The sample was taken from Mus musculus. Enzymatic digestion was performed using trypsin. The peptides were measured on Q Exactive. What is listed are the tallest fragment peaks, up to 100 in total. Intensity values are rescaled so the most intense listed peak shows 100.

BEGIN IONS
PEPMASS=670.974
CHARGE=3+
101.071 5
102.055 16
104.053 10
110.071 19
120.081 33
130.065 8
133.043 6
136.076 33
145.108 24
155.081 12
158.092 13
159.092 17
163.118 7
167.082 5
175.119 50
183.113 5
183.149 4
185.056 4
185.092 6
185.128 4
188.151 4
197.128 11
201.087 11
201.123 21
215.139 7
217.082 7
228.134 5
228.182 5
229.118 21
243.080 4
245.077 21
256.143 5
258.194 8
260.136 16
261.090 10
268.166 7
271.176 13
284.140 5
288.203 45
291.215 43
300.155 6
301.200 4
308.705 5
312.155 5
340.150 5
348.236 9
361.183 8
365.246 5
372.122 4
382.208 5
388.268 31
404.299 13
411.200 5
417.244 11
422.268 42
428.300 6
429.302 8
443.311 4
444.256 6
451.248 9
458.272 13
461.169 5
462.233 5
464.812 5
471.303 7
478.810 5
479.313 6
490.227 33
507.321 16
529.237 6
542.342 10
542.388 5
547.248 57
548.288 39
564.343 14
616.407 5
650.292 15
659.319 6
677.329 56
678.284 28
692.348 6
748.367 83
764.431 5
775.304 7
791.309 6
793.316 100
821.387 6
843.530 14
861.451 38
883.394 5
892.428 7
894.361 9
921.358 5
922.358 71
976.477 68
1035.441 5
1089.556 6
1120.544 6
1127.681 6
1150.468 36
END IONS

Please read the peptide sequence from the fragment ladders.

Precursor record: m/z 670.974 | charge 3+ | neutral mass 2009.900 Da.

y ions: C-terminus first, starting mass water plus a proton (19.018):
y1 175.119: +156.101 = R
y2 288.203: +113.084 = L/I
y3 417.244: +129.041 = E
y4 548.288: +131.044 = M
y5 677.329: +129.041 = E
y6 748.367: +71.038 = A
y7 861.451: +113.084 = L/I
y8 976.477: +115.026 = D
y9 1089.556: +113.079 = L/I
Step from the last y ion to MH+: 921.35 = a stretch of undetermined residues

b series, read from the N-terminus, beginning at a proton (1.007):
b1 260.136: +259.129 = D with the terminal +144.10
b2 361.183: +101.047 = T
b3 490.227: +129.044 = E
b4 547.248: +57.021 = G
b5 678.284: +131.036 = M
b6 793.316: +115.032 = D
b7 922.358: +129.042 = E
b8 1035.441: +113.083 = L/I
b9 1150.468: +115.027 = D

(itraq4)-DTEGMDEIDLAEMELR, calculated mass 2009.904 Da, is the peptide that was matched. These steps cannot tell L from I.

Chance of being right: 99%
Annotated peaks:
793.316 → b6
748.367 → y6
922.358 → b7
976.477 → y8
547.248 → b4
677.329 → y5
175.119 → y1
288.203 → y2
548.288 → y4
861.451 → y7
1150.468 → b9
490.227 → b3
678.284 → b5
145.108 → intact tag
245.077 → int. DE
201.123 → int. ID-CO
229.118 → int. ID
102.055 → E immonium
260.136 → b1
650.292 → a5
158.092 → y1-NH3
271.176 → y2-NH3
201.087 → int. AE
417.244 → y3
104.053 → M immonium
261.090 → int. EM
894.361 → a7
361.183 → b2
775.304 → b6-H2O
217.082 → int. DE-CO
529.237 → b4-H2O
659.319 → y5-H2O
300.155 → int. DLA
1089.556 → y9
462.233 → a3
461.169 → int. AEME
1035.441 → b8
243.080 → int. EM-H2O
185.128 → int. LA